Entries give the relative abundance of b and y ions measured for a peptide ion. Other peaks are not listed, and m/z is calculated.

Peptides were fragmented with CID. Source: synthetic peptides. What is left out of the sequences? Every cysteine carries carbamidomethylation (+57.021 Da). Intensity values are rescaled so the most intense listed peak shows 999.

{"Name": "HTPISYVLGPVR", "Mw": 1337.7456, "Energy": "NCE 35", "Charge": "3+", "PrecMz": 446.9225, "mzs": [175.119, 186.124, 214.634, 239.114, 268.645, 271.176, 274.187, 320.711, 336.167, 350.177, 371.240, 399.711, 402.242, 428.262, 456.253, 502.300, 533.290, 536.283, 541.346, 550.827, 582.824, 601.351, 640.414, 699.346, 798.414, 803.477, 890.509, 911.499, 968.520], "intensities": [4, 17, 7, 3, 1, 111, 5, 37, 7, 83, 232, 732, 14, 999, 423, 1, 2, 13, 374, 1, 7, 1, 19, 243, 319, 1, 1, 2, 6], "label": ["y1", "y3^2", "y4^2", "b2", "b5^2", "y5^2", "y2", "y6^2", "b3", "b6^2", "y3", "b7^2", "y7^2", "y4", "b8^2", "y9^2", "b10^2", "b5", "y5", "y10^2", "b11^2", "y11^2", "y6", "b6", "b7", "y7", "y8", "b8", "b9"]}

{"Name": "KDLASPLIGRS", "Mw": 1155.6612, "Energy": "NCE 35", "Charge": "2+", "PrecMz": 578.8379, "mzs": [244.129, 258.145, 262.151, 273.174, 306.671, 319.172, 321.700, 357.213, 363.213, 365.216, 428.250, 432.257, 448.266, 457.277, 515.282, 526.317, 545.341, 612.335, 642.393, 725.419, 729.425, 800.462, 838.503, 895.525, 913.547, 1028.573, 1051.626], "intensities": [150, 1, 10, 1, 2, 154, 5, 102, 1, 10, 167, 67, 6, 3, 190, 226, 41, 10, 999, 38, 842, 530, 124, 27, 471, 725, 1], "label": ["b2", "b5^2", "y2", "y5^2", "b6^2", "y3", "y6^2", "b3", "b7^2", "y7^2", "b4", "y4", "b9^2", "y9^2", "b5", "b10^2", "y5", "b6", "y6", "b7", "y7", "y8", "b8", "b9", "y9", "y10", "b10"]}

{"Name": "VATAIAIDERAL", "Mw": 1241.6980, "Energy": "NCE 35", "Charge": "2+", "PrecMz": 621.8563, "mzs": [203.139, 272.160, 343.198, 359.240, 394.219, 450.761, 456.282, 486.280, 488.283, 520.790, 527.319, 536.803, 556.309, 572.322, 603.310, 640.403, 716.394, 755.430, 787.431, 884.472, 900.515, 971.552, 1040.573, 1072.600, 1111.611, 1143.637], "intensities": [45, 34, 90, 101, 5, 19, 326, 7, 183, 910, 441, 120, 999, 16, 465, 228, 634, 115, 959, 63, 239, 67, 226, 77, 116, 6], "label": ["y2", "b3", "b4", "y3", "y7^2", "y8^2", "b5", "y9^2", "y4", "b10^2", "b6", "y10^2", "b11^2", "y11^2", "y5", "b7", "y6", "b8", "y7", "b9", "y8", "y9", "b10", "y10", "b11", "y11"]}

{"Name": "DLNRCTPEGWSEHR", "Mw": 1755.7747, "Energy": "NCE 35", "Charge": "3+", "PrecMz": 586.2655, "mzs": [175.119, 221.114, 229.118, 250.135, 264.630, 312.178, 330.150, 343.161, 357.670, 380.674, 386.180, 429.200, 441.220, 450.702, 493.722, 499.228, 499.262, 522.232, 528.253, 549.752, 615.272, 629.767, 658.788, 659.293, 707.818, 714.332, 723.309, 760.341, 764.839, 771.353, 791.839, 821.381, 857.393, 900.396, 986.436, 997.449, 1043.458, 1098.496, 1229.537, 1316.569, 1445.611], "intensities": [107, 17, 49, 5, 63, 186, 36, 271, 142, 81, 369, 75, 197, 42, 405, 999, 999, 167, 932, 445, 162, 55, 98, 146, 70, 262, 39, 871, 545, 764, 71, 39, 94, 128, 239, 414, 256, 2, 24, 2, 8], "label": ["y1", "y3^2", "b2", "b4^2", "y4^2", "y2", "b5^2", "b3", "y5^2", "b6^2", "y6^2", "b7^2", "y3", "y7^2", "b8^2", "y8^2", "b4", "b9^2", "y4", "y9^2", "b10^2", "y10^2", "b11^2", "b5", "y11^2", "y5", "b12^2", "b6", "y12^2", "y6", "b13^2", "y13^2", "b7", "y7", "b8", "y8", "b9", "y9", "b10", "b11", "b12"]}